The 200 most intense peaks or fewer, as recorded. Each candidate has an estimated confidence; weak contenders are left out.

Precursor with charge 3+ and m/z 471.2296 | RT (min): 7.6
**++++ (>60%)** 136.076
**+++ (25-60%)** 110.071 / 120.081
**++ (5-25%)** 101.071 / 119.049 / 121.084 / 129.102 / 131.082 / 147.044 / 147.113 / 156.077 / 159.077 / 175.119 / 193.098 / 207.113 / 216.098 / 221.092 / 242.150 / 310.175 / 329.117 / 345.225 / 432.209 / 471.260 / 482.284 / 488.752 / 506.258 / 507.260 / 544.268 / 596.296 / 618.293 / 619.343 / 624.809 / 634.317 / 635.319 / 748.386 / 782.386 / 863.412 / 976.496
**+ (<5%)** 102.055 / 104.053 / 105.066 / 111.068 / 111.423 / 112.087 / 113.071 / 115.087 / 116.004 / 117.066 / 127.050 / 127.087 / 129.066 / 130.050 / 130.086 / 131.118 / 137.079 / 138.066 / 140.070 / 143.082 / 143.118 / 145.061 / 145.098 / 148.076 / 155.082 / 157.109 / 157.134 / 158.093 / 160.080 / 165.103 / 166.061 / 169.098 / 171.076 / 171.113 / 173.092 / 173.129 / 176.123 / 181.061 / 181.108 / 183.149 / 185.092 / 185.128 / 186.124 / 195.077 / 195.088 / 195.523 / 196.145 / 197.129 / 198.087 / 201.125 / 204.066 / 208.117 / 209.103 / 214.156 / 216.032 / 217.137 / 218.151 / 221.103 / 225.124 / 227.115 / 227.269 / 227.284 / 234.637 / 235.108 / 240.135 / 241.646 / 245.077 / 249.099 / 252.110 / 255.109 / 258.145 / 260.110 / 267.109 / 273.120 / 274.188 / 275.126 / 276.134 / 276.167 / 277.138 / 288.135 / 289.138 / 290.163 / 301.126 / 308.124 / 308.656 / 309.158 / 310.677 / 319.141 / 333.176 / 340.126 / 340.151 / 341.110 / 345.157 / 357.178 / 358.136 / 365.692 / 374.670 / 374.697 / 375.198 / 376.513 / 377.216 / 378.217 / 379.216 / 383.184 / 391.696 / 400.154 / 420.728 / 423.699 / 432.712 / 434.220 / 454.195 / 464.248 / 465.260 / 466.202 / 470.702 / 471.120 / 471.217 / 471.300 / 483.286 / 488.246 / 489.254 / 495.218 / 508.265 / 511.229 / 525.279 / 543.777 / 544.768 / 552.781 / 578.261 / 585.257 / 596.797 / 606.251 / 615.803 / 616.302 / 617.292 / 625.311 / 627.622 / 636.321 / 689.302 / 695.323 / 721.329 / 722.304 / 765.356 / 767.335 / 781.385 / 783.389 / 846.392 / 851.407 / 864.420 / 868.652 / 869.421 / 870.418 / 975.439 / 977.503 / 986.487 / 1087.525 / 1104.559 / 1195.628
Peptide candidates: {"YGSQIDEHHAVR": "50%", "YGSQLDEHHAVR": "50%"}
These differ only by I and L, which have the same mass.
Precursor neutral mass: 1410.667 Da
Interpreted peaks (top candidate):
imm(Q): 101.071
imm(E): 102.055
imm(H): 110.071
imm(R-NH3): 112.087
internal GS-CO: 117.066
internal GS-H2O: 127.050
imm(Y): 136.076
imm(Y) isotope: 137.079
internal AV-CO: 143.118
internal GS: 145.061
y1-H2O: 157.109
y1-NH3: 158.093
internal AV: 171.113
y1: 175.119
y1 isotope: 176.123
internal HA-CO: 181.108
a2: 193.098
internal SQ-H2O: 198.087
internal HA: 209.103
internal QI-CO: 214.156
internal SQ: 216.098
b2: 221.092
y4²⁺: 241.646
internal QI: 242.150
internal DE: 245.077
internal EH-H2O: 249.099
internal GSQ-H2O: 255.109
internal EH: 267.109
internal GSQ: 273.120
y2: 274.188
internal HH: 275.126
b3: 308.124
y5²⁺: 310.175
y5²⁺ isotope: 310.677
y3: 345.225
internal QID: 357.178
y6-H2O²⁺: 365.692
y6²⁺: 374.697
y6²⁺ isotope: 375.198
y7-NH3²⁺: 423.699
y7²⁺: 432.209
y7²⁺ isotope: 432.712
y4-NH3: 465.260
y4: 482.284
y4 isotope: 483.286
y8²⁺: 488.752
y8²⁺ isotope: 489.254
internal IDEH: 495.218
y9-H2O²⁺: 543.777
y9-NH3²⁺: 544.268
y9-NH3²⁺ isotope: 544.768
y9²⁺: 552.781
y10²⁺: 596.296
y10²⁺ isotope: 596.797
y11-H2O²⁺: 615.803
y11-H2O²⁺ isotope: 616.302
y5: 619.343
y11²⁺: 624.809
y11²⁺ isotope: 625.311
y6: 748.386
y7-NH3: 846.392
y7: 863.412
y7 isotope: 864.420
y8: 976.496
y8 isotope: 977.503
y9-NH3: 1087.525
y9: 1104.559

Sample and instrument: The peptides come from proteins digested with trypsin. The spectra were recorded with HCD fragmentation.